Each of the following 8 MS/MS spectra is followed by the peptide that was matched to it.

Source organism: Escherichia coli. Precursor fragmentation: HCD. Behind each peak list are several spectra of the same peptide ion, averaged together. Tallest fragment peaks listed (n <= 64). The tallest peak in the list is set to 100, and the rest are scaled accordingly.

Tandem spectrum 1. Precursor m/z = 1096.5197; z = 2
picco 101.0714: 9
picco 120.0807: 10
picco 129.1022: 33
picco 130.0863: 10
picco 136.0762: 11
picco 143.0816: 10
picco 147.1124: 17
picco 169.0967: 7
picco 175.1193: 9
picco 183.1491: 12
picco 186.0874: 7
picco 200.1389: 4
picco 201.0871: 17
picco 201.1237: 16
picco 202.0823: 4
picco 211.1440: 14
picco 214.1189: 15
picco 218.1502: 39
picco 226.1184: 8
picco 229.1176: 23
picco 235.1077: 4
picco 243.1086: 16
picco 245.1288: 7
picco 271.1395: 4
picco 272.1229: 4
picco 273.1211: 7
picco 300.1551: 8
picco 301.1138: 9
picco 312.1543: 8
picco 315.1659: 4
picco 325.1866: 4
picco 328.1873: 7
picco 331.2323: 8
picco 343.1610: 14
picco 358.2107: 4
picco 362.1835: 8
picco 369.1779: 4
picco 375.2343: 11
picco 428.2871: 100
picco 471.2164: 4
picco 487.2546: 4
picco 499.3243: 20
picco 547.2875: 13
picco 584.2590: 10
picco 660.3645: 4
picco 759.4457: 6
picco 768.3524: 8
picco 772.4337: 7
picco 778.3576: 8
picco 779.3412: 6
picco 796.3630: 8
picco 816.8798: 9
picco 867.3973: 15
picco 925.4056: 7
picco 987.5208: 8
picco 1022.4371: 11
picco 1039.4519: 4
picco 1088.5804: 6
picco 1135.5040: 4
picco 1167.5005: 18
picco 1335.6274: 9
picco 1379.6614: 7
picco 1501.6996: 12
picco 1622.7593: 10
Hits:
1) AGQDIVSN(deam)ASC(cam)TTNC(cam)LAPLAK (0.90)
Monoisotopic mass: 2191.0249 Da | Cleavages seen: 9 of 20 | From protein: Glyceraldehyde-3-phosphate dehydrogenase A (gapA, P0A9B2)
Peaks accounted for:
picco 101.0714: 9 = a2
picco 120.0807: 10 = none
picco 129.1022: 33 = y1-H2O
picco 130.0863: 10 = y1-NH3
picco 136.0762: 11 = none
picco 143.0816: 10 = none
picco 147.1124: 17 = y1
picco 169.0967: 7 = none
picco 175.1193: 9 = none
picco 183.1491: 12 = none
picco 186.0874: 7 = none
picco 200.1389: 4 = y2-H2O
picco 201.0871: 17 = none
picco 201.1237: 16 = y2-NH3
picco 202.0823: 4 = none
picco 211.1440: 14 = none
picco 214.1189: 15 = none
picco 218.1502: 39 = y2
picco 226.1184: 8 = none
picco 229.1176: 23 = none
picco 235.1077: 4 = none
picco 243.1086: 16 = none
picco 245.1288: 7 = none
picco 271.1395: 4 = none
picco 272.1229: 4 = none
picco 273.1211: 7 = none
picco 300.1551: 8 = none
picco 301.1138: 9 = int GQD
picco 312.1543: 8 = none
picco 315.1659: 4 = none
picco 325.1866: 4 = none
picco 328.1873: 7 = int DIV
picco 331.2323: 8 = y3
picco 343.1610: 14 = none
picco 358.2107: 4 = none
picco 362.1835: 8 = none
picco 369.1779: 4 = none
picco 375.2343: 11 = none
picco 428.2871: 100 = y4
picco 471.2164: 4 = none
picco 487.2546: 4 = none
picco 499.3243: 20 = y5
picco 547.2875: 13 = none
picco 584.2590: 10 = none
picco 660.3645: 4 = none
picco 759.4457: 6 = none
picco 768.3524: 8 = b8-H2O
picco 772.4337: 7 = y7
picco 778.3576: 8 = none
picco 779.3412: 6 = none
picco 796.3630: 8 = y15-NH3++
picco 816.8798: 9 = none
picco 867.3973: 15 = none
picco 925.4056: 7 = none
picco 987.5208: 8 = y9
picco 1022.4371: 11 = none
picco 1039.4519: 4 = none
picco 1088.5804: 6 = y10
picco 1135.5040: 4 = none
picco 1167.5005: 18 = none
picco 1335.6274: 9 = y12
picco 1379.6614: 7 = none
picco 1501.6996: 12 = none
picco 1622.7593: 10 = none

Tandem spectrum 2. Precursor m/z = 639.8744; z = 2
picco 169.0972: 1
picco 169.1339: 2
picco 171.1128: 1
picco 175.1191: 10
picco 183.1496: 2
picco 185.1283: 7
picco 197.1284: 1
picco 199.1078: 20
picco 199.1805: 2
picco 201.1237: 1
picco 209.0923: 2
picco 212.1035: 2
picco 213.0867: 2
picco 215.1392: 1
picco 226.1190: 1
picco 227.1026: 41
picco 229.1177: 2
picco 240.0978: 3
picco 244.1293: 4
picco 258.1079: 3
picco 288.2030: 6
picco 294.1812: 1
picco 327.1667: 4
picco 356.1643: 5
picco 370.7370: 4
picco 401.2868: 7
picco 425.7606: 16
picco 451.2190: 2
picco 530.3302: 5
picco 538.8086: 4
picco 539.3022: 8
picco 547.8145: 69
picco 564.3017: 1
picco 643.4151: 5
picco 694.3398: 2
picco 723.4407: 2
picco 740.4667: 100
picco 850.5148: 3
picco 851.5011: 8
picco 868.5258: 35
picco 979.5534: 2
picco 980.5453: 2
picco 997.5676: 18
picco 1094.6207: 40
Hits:
1) AIPEQPLEILR (0.99)
Monoisotopic mass: 1277.7343 Da | Cleavages seen: 9 of 10 | From protein: Hydrogenase-1 large chain (hyaB, P0ACD8)
Peaks accounted for:
picco 169.0972: 1 = none
picco 169.1339: 2 = none
picco 171.1128: 1 = none
picco 175.1191: 10 = y1
picco 183.1496: 2 = none
picco 185.1283: 7 = b2
picco 197.1284: 1 = none
picco 199.1078: 20 = int PE-CO
picco 199.1805: 2 = none
picco 201.1237: 1 = none
picco 209.0923: 2 = int PE-H2O
picco 212.1035: 2 = none
picco 213.0867: 2 = none
picco 215.1392: 1 = none
picco 226.1190: 1 = int QP
picco 227.1026: 41 = int PE
picco 229.1177: 2 = none
picco 240.0978: 3 = int EQ-H2O
picco 244.1293: 4 = none
picco 258.1079: 3 = int EQ
picco 288.2030: 6 = y2
picco 294.1812: 1 = none
picco 327.1667: 4 = none
picco 356.1643: 5 = none
picco 370.7370: 4 = y6++
picco 401.2868: 7 = y3
picco 425.7606: 16 = y7-H2O++
picco 451.2190: 2 = none
picco 530.3302: 5 = y4
picco 538.8086: 4 = y9-H2O++
picco 539.3022: 8 = none
picco 547.8145: 69 = y9++
picco 564.3017: 1 = none
picco 643.4151: 5 = y5
picco 694.3398: 2 = int PEQPLE
picco 723.4407: 2 = y6-NH3
picco 740.4667: 100 = y6
picco 850.5148: 3 = y7-H2O
picco 851.5011: 8 = y7-NH3
picco 868.5258: 35 = y7
picco 979.5534: 2 = y8-H2O
picco 980.5453: 2 = y8-NH3
picco 997.5676: 18 = y8
picco 1094.6207: 40 = y9

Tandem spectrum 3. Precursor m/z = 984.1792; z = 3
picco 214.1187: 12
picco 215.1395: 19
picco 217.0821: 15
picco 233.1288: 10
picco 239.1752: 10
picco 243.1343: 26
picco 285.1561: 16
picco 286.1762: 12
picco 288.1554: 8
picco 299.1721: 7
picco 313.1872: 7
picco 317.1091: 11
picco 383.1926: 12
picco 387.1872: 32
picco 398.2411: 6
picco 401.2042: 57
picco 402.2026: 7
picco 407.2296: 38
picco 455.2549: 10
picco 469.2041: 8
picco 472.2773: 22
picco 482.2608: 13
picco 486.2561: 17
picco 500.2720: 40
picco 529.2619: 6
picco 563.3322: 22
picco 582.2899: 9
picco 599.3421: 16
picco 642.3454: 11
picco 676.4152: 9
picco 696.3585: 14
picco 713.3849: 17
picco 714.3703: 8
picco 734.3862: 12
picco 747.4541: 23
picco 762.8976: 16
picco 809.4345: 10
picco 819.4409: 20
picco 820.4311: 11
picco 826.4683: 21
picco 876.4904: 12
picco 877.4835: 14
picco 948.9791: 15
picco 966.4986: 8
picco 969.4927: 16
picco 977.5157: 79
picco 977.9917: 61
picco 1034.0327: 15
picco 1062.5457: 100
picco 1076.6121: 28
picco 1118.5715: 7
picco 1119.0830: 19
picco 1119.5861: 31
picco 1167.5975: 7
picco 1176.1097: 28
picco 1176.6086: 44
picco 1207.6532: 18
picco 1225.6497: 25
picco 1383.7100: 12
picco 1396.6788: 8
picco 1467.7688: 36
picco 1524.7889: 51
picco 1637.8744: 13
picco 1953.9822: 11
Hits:
1) AITDVVN(deam)IGIGGSDLGPYMVTEALRPYK (0.99)
Monoisotopic mass: 2949.5158 Da | Cleavages seen: 20 of 27 | From protein: Glucose-6-phosphate isomerase (pgi, P0A6T1)
Peaks accounted for:
picco 214.1187: 12 = none
picco 215.1395: 19 = int IT
picco 217.0821: 15 = int TD
picco 233.1288: 10 = none
picco 239.1752: 10 = none
picco 243.1343: 26 = none
picco 285.1561: 16 = int GIGG
picco 286.1762: 12 = b3
picco 288.1554: 8 = none
picco 299.1721: 7 = none
picco 313.1872: 7 = none
picco 317.1091: 11 = int GGSD
picco 383.1926: 12 = b4-H2O
picco 387.1872: 32 = none
picco 398.2411: 6 = none
picco 401.2042: 57 = b4
picco 402.2026: 7 = b4 isotope
picco 407.2296: 38 = y3
picco 455.2549: 10 = none
picco 469.2041: 8 = none
picco 472.2773: 22 = a5
picco 482.2608: 13 = b5-H2O
picco 486.2561: 17 = none
picco 500.2720: 40 = b5
picco 529.2619: 6 = none
picco 563.3322: 22 = y4
picco 582.2899: 9 = none
picco 599.3421: 16 = b6
picco 642.3454: 11 = none
picco 676.4152: 9 = y5
picco 696.3585: 14 = b7-H2O
picco 713.3849: 17 = none
picco 714.3703: 8 = b7
picco 734.3862: 12 = y12++
picco 747.4541: 23 = y6
picco 762.8976: 16 = y13++
picco 809.4345: 10 = b8-H2O
picco 819.4409: 20 = y14++
picco 820.4311: 11 = none
picco 826.4683: 21 = none
picco 876.4904: 12 = y7
picco 877.4835: 14 = none
picco 948.9791: 15 = y17++
picco 966.4986: 8 = none
picco 969.4927: 16 = none
picco 977.5157: 79 = none
picco 977.9917: 61 = none
picco 1034.0327: 15 = y19++
picco 1062.5457: 100 = y20++
picco 1076.6121: 28 = y9
picco 1118.5715: 7 = none
picco 1119.0830: 19 = y21++
picco 1119.5861: 31 = y21++ isotope
picco 1167.5975: 7 = y22-H2O++
picco 1176.1097: 28 = none
picco 1176.6086: 44 = y22++
picco 1207.6532: 18 = y10
picco 1225.6497: 25 = none
picco 1383.7100: 12 = y26++
picco 1396.6788: 8 = none
picco 1467.7688: 36 = y12
picco 1524.7889: 51 = y13
picco 1637.8744: 13 = y14
picco 1953.9822: 11 = y18

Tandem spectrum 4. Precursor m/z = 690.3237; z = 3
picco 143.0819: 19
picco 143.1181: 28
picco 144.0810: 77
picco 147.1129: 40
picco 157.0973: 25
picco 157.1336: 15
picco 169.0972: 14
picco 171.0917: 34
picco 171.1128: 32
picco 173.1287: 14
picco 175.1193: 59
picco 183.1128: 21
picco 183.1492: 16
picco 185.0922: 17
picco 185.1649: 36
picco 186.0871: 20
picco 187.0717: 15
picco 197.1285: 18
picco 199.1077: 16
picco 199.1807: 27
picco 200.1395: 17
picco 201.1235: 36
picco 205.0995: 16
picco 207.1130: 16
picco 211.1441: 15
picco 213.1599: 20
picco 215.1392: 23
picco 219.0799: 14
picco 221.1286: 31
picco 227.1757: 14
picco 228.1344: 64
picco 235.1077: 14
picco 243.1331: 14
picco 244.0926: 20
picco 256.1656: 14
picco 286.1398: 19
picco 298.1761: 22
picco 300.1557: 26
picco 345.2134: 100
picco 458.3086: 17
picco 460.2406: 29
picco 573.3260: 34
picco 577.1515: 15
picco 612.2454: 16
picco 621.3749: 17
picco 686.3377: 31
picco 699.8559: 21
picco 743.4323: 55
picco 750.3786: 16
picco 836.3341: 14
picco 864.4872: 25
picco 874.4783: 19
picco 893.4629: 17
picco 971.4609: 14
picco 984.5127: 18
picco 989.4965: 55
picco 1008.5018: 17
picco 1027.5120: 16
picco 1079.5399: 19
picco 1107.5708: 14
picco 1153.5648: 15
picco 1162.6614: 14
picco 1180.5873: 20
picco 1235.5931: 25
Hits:
1) AATEEYGNMIDMGILDPTK (0.99)
Monoisotopic mass: 2067.9493 Da | Cleavages seen: 9 of 18 | From protein: Chaperonin GroEL (groEL, P0A6F5)
Peaks accounted for:
picco 143.0819: 19 = b2
picco 143.1181: 28 = none
picco 144.0810: 77 = none
picco 147.1129: 40 = y1
picco 157.0973: 25 = none
picco 157.1336: 15 = none
picco 169.0972: 14 = none
picco 171.0917: 34 = none
picco 171.1128: 32 = none
picco 173.1287: 14 = none
picco 175.1193: 59 = none
picco 183.1128: 21 = none
picco 183.1492: 16 = none
picco 185.0922: 17 = none
picco 185.1649: 36 = none
picco 186.0871: 20 = none
picco 187.0717: 15 = none
picco 197.1285: 18 = none
picco 199.1077: 16 = none
picco 199.1807: 27 = none
picco 200.1395: 17 = none
picco 201.1235: 36 = none
picco 205.0995: 16 = none
picco 207.1130: 16 = none
picco 211.1441: 15 = none
picco 213.1599: 20 = none
picco 215.1392: 23 = none
picco 219.0799: 14 = none
picco 221.1286: 31 = none
picco 227.1757: 14 = none
picco 228.1344: 64 = none
picco 235.1077: 14 = none
picco 243.1331: 14 = none
picco 244.0926: 20 = none
picco 256.1656: 14 = none
picco 286.1398: 19 = none
picco 298.1761: 22 = none
picco 300.1557: 26 = none
picco 345.2134: 100 = y3
picco 458.3086: 17 = none
picco 460.2406: 29 = y4
picco 573.3260: 34 = y5
picco 577.1515: 15 = none
picco 612.2454: 16 = none
picco 621.3749: 17 = none
picco 686.3377: 31 = none
picco 699.8559: 21 = none
picco 743.4323: 55 = y7
picco 750.3786: 16 = none
picco 836.3341: 14 = b8
picco 864.4872: 25 = none
picco 874.4783: 19 = y8
picco 893.4629: 17 = none
picco 971.4609: 14 = none
picco 984.5127: 18 = none
picco 989.4965: 55 = y9
picco 1008.5018: 17 = none
picco 1027.5120: 16 = none
picco 1079.5399: 19 = none
picco 1107.5708: 14 = none
picco 1153.5648: 15 = none
picco 1162.6614: 14 = none
picco 1180.5873: 20 = none
picco 1235.5931: 25 = none

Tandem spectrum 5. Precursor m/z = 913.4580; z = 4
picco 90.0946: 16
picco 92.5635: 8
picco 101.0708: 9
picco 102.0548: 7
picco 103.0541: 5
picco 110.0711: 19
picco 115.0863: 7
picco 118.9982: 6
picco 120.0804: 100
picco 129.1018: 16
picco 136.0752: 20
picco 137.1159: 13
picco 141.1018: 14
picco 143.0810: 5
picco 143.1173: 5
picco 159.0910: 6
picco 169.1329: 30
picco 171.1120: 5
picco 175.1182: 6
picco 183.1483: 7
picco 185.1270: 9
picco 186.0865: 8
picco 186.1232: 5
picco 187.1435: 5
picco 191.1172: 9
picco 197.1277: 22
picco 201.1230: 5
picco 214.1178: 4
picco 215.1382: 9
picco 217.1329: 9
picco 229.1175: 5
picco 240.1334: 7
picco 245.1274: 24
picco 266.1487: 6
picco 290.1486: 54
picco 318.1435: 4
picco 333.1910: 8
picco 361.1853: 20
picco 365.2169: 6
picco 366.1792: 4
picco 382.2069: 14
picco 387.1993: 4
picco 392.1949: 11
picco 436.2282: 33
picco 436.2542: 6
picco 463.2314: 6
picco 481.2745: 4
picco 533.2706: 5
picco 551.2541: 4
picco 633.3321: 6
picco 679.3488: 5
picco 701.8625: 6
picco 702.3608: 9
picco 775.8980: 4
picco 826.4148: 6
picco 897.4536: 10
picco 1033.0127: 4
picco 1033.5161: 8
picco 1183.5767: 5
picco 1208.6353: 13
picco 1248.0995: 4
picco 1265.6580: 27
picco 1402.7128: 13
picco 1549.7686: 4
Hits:
1) AAFAFPAPVANVESDVGCLELFHGPTLAFKDFGGR (0.90)
Monoisotopic mass: 3649.8028 Da | Cleavages seen: 15 of 34 | From protein: Threonine synthase (thrC, P00934)
Peaks accounted for:
picco 90.0946: 16 = none
picco 92.5635: 8 = none
picco 101.0708: 9 = none
picco 102.0548: 7 = imm E
picco 103.0541: 5 = none
picco 110.0711: 19 = imm H
picco 115.0863: 7 = a2
picco 118.9982: 6 = none
picco 120.0804: 100 = imm F
picco 129.1018: 16 = none
picco 136.0752: 20 = none
picco 137.1159: 13 = none
picco 141.1018: 14 = none
picco 143.0810: 5 = b2
picco 143.1173: 5 = int VA-CO
picco 159.0910: 6 = none
picco 169.1329: 30 = int PV-CO
picco 171.1120: 5 = int VA
picco 175.1182: 6 = y1
picco 183.1483: 7 = none
picco 185.1270: 9 = int LA
picco 186.0865: 8 = int AN
picco 186.1232: 5 = int NV-CO
picco 187.1435: 5 = int TL-CO
picco 191.1172: 9 = none
picco 197.1277: 22 = int PV
picco 201.1230: 5 = int VE-CO
picco 214.1178: 4 = int NV
picco 215.1382: 9 = int TL
picco 217.1329: 9 = int FP-CO
picco 229.1175: 5 = int VE
picco 240.1334: 7 = none
picco 245.1274: 24 = int FP
picco 266.1487: 6 = int PAP
picco 290.1486: 54 = b3
picco 318.1435: 4 = none
picco 333.1910: 8 = a4
picco 361.1853: 20 = b4
picco 365.2169: 6 = int PAPV
picco 366.1792: 4 = int FAF
picco 382.2069: 14 = int PVAN
picco 387.1993: 4 = int AFPA
picco 392.1949: 11 = none
picco 436.2282: 33 = y4
picco 436.2542: 6 = int PAPVA
picco 463.2314: 6 = int FAFP
picco 481.2745: 4 = int PVANV
picco 533.2706: 5 = none
picco 551.2541: 4 = y5
picco 633.3321: 6 = y12++
picco 679.3488: 5 = y6
picco 701.8625: 6 = y13++
picco 702.3608: 9 = y13++ isotope
picco 775.8980: 4 = none
picco 826.4148: 6 = y7
picco 897.4536: 10 = y8
picco 1033.0127: 4 = y19++
picco 1033.5161: 8 = y19++ isotope
picco 1183.5767: 5 = y22++
picco 1208.6353: 13 = y11
picco 1248.0995: 4 = y23++
picco 1265.6580: 27 = y12
picco 1402.7128: 13 = y13
picco 1549.7686: 4 = none

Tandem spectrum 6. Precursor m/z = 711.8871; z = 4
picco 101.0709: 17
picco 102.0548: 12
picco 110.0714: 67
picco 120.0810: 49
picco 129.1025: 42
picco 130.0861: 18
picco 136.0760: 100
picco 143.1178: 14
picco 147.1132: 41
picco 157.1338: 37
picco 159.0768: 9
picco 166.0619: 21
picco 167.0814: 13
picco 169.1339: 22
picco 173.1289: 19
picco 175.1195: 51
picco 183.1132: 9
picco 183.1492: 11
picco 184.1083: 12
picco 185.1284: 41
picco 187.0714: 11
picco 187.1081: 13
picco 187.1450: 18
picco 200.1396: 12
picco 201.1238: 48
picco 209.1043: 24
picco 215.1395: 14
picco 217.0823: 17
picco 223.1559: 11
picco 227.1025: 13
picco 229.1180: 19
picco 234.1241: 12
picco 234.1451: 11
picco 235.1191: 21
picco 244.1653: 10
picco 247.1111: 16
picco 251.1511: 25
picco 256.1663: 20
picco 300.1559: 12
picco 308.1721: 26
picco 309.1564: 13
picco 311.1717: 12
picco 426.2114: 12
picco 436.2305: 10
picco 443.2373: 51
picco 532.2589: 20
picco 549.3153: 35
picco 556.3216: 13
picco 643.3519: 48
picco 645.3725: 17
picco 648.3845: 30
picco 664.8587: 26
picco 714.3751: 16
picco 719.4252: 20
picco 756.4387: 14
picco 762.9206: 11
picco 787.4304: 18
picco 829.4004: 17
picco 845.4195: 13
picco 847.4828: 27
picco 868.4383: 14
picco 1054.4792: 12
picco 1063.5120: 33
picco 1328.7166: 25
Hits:
1) AHVAGLVAAGVYPNPVPHAHVVTTTTHK (0.90)
Monoisotopic mass: 2843.5195 Da | Cleavages seen: 11 of 27 | From protein: Serine hydroxymethyltransferase (glyA, P0A825)
Peaks accounted for:
picco 101.0709: 17 = none
picco 102.0548: 12 = none
picco 110.0714: 67 = imm H
picco 120.0810: 49 = none
picco 129.1025: 42 = y1-H2O
picco 130.0861: 18 = y1-NH3
picco 136.0760: 100 = imm Y
picco 143.1178: 14 = none
picco 147.1132: 41 = y1
picco 157.1338: 37 = none
picco 159.0768: 9 = none
picco 166.0619: 21 = none
picco 167.0814: 13 = none
picco 169.1339: 22 = none
picco 173.1289: 19 = none
picco 175.1195: 51 = none
picco 183.1132: 9 = none
picco 183.1492: 11 = none
picco 184.1083: 12 = y3-H2O++
picco 185.1284: 41 = none
picco 187.0714: 11 = none
picco 187.1081: 13 = none
picco 187.1450: 18 = none
picco 200.1396: 12 = none
picco 201.1238: 48 = none
picco 209.1043: 24 = b2
picco 215.1395: 14 = none
picco 217.0823: 17 = none
picco 223.1559: 11 = none
picco 227.1025: 13 = none
picco 229.1180: 19 = none
picco 234.1241: 12 = none
picco 234.1451: 11 = none
picco 235.1191: 21 = none
picco 244.1653: 10 = none
picco 247.1111: 16 = none
picco 251.1511: 25 = none
picco 256.1663: 20 = none
picco 300.1559: 12 = none
picco 308.1721: 26 = b3
picco 309.1564: 13 = int PNP
picco 311.1717: 12 = int NPV
picco 426.2114: 12 = none
picco 436.2305: 10 = b5
picco 443.2373: 51 = none
picco 532.2589: 20 = none
picco 549.3153: 35 = b6
picco 556.3216: 13 = none
picco 643.3519: 48 = none
picco 645.3725: 17 = none
picco 648.3845: 30 = b7
picco 664.8587: 26 = y12++
picco 714.3751: 16 = none
picco 719.4252: 20 = b8
picco 756.4387: 14 = none
picco 762.9206: 11 = y14++
picco 787.4304: 18 = y7
picco 829.4004: 17 = none
picco 845.4195: 13 = none
picco 847.4828: 27 = b10
picco 868.4383: 14 = none
picco 1054.4792: 12 = none
picco 1063.5120: 33 = none
picco 1328.7166: 25 = y12

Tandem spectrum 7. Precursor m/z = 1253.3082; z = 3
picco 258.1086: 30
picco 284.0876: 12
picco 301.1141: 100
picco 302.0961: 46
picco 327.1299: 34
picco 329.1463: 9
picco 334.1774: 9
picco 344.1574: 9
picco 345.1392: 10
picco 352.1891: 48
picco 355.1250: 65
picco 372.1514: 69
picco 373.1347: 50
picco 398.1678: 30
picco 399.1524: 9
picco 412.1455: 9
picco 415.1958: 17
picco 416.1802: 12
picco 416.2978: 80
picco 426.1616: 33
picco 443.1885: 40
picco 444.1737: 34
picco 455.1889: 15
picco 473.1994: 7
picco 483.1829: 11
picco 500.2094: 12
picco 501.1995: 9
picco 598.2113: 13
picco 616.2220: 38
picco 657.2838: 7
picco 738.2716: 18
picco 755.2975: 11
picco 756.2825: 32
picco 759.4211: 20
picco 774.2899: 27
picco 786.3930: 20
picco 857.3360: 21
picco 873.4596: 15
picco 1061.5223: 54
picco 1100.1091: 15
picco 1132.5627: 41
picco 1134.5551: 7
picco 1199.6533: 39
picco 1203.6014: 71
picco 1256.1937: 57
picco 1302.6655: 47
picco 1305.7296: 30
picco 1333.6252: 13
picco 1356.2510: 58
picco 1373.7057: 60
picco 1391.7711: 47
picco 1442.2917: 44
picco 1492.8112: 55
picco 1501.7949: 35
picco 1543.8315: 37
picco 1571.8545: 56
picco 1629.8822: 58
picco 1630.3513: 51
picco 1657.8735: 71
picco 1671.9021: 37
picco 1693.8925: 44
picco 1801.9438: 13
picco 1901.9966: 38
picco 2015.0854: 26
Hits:
1) AN(deam)DAAGDGTTTATVLAQAIITEGLKAVAAGMNPMDLKR (0.99)
Monoisotopic mass: 3756.9026 Da | Cleavages seen: 25 of 37 | From protein: Chaperonin GroEL (groEL, P0A6F5)
Peaks accounted for:
picco 258.1086: 30 = int DAA
picco 284.0876: 12 = b3-H2O
picco 301.1141: 100 = int AGDG
picco 302.0961: 46 = b3
picco 327.1299: 34 = none
picco 329.1463: 9 = none
picco 334.1774: 9 = none
picco 344.1574: 9 = none
picco 345.1392: 10 = a4
picco 352.1891: 48 = none
picco 355.1250: 65 = b4-H2O
picco 372.1514: 69 = none
picco 373.1347: 50 = b4
picco 398.1678: 30 = none
picco 399.1524: 9 = none
picco 412.1455: 9 = none
picco 415.1958: 17 = none
picco 416.1802: 12 = a5
picco 416.2978: 80 = y3
picco 426.1616: 33 = b5-H2O
picco 443.1885: 40 = none
picco 444.1737: 34 = b5
picco 455.1889: 15 = none
picco 473.1994: 7 = a6
picco 483.1829: 11 = b6-H2O
picco 500.2094: 12 = none
picco 501.1995: 9 = b6
picco 598.2113: 13 = b7-H2O
picco 616.2220: 38 = b7
picco 657.2838: 7 = none
picco 738.2716: 18 = none
picco 755.2975: 11 = none
picco 756.2825: 32 = b9-H2O
picco 759.4211: 20 = y6
picco 774.2899: 27 = b9
picco 786.3930: 20 = none
picco 857.3360: 21 = b10-H2O
picco 873.4596: 15 = y7
picco 1061.5223: 54 = y9
picco 1100.1091: 15 = y21++
picco 1132.5627: 41 = y10
picco 1134.5551: 7 = none
picco 1199.6533: 39 = y23++
picco 1203.6014: 71 = y11
picco 1256.1937: 57 = y24++
picco 1302.6655: 47 = y12
picco 1305.7296: 30 = y25++
picco 1333.6252: 13 = none
picco 1356.2510: 58 = y26++
picco 1373.7057: 60 = y13
picco 1391.7711: 47 = y27++
picco 1442.2917: 44 = y28++
picco 1492.8112: 55 = y29++
picco 1501.7949: 35 = y14
picco 1543.8315: 37 = none
picco 1571.8545: 56 = y31++
picco 1629.8822: 58 = none
picco 1630.3513: 51 = none
picco 1657.8735: 71 = y33++
picco 1671.9021: 37 = y16
picco 1693.8925: 44 = none
picco 1801.9438: 13 = none
picco 1901.9966: 38 = y18
picco 2015.0854: 26 = y19

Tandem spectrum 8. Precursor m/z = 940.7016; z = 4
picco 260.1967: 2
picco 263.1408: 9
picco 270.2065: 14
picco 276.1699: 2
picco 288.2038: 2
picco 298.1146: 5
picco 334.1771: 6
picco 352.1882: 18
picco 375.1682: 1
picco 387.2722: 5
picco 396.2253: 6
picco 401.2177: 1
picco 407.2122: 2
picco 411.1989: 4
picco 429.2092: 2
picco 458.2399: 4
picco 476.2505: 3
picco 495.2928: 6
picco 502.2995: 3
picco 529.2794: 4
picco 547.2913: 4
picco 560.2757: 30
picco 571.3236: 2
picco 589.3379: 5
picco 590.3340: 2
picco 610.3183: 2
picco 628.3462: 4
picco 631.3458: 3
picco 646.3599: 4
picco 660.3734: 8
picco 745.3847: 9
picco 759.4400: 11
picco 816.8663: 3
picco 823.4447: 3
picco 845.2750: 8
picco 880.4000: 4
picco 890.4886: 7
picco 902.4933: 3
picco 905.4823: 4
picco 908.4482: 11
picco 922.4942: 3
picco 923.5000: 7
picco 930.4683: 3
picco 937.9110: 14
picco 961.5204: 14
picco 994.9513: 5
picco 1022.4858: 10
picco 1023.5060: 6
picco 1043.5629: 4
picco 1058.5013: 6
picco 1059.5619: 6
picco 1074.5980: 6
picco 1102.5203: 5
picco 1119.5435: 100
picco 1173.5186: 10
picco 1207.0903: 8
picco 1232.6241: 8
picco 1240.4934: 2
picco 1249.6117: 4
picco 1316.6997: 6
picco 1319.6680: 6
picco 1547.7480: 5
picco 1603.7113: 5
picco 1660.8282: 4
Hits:
1) AGISFLAVYDGSC(cam)FDPVQAVIN(deam)N(deam)SLPNYNEDVLR (0.90)
Monoisotopic mass: 3758.7774 Da | Cleavages seen: 15 of 33 | From protein: Asparagine--tRNA ligase (asnS, P0A8M0)
Peaks accounted for:
picco 260.1967: 2 = none
picco 263.1408: 9 = int VY
picco 270.2065: 14 = none
picco 276.1699: 2 = none
picco 288.2038: 2 = y2
picco 298.1146: 5 = none
picco 334.1771: 6 = int AVY
picco 352.1882: 18 = none
picco 375.1682: 1 = int PNY
picco 387.2722: 5 = y3
picco 396.2253: 6 = int PVQA
picco 401.2177: 1 = none
picco 407.2122: 2 = none
picco 411.1989: 4 = none
picco 429.2092: 2 = none
picco 458.2399: 4 = b5-H2O
picco 476.2505: 3 = b5
picco 495.2928: 6 = int PVQAV
picco 502.2995: 3 = y4
picco 529.2794: 4 = none
picco 547.2913: 4 = none
picco 560.2757: 30 = y9++
picco 571.3236: 2 = b6-H2O
picco 589.3379: 5 = b6
picco 590.3340: 2 = b6 isotope
picco 610.3183: 2 = none
picco 628.3462: 4 = none
picco 631.3458: 3 = y5
picco 646.3599: 4 = none
picco 660.3734: 8 = b7
picco 745.3847: 9 = y6
picco 759.4400: 11 = b8
picco 816.8663: 3 = none
picco 823.4447: 3 = none
picco 845.2750: 8 = none
picco 880.4000: 4 = none
picco 890.4886: 7 = none
picco 902.4933: 3 = none
picco 905.4823: 4 = none
picco 908.4482: 11 = y7
picco 922.4942: 3 = none
picco 923.5000: 7 = none
picco 930.4683: 3 = none
picco 937.9110: 14 = none
picco 961.5204: 14 = none
picco 994.9513: 5 = none
picco 1022.4858: 10 = y8
picco 1023.5060: 6 = y8 isotope
picco 1043.5629: 4 = none
picco 1058.5013: 6 = none
picco 1059.5619: 6 = none
picco 1074.5980: 6 = none
picco 1102.5203: 5 = y9-NH3
picco 1119.5435: 100 = y9
picco 1173.5186: 10 = none
picco 1207.0903: 8 = none
picco 1232.6241: 8 = y10
picco 1240.4934: 2 = none
picco 1249.6117: 4 = none
picco 1316.6997: 6 = none
picco 1319.6680: 6 = y11
picco 1547.7480: 5 = none
picco 1603.7113: 5 = b15
picco 1660.8282: 4 = none